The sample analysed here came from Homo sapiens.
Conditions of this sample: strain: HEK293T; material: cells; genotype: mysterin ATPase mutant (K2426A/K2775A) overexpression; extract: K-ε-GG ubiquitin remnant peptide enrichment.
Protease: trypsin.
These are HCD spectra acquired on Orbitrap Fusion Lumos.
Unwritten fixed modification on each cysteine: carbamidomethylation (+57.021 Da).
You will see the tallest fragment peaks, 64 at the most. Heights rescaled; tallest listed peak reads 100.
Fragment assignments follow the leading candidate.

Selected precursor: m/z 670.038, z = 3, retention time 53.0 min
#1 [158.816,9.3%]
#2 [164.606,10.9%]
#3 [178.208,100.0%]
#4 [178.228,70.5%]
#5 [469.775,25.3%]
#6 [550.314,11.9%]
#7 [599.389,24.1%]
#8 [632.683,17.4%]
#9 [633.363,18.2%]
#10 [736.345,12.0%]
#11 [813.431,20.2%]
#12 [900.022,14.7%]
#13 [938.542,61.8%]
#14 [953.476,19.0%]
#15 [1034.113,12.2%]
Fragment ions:
599.389 y4
938.542 y7
469.775 y7^2
813.431 b8
953.476 b10-H2O
ID: AAVHTYGIASVPNQPLK[GG]K - 0.55
Precursor neutral mass: 2007.092 Da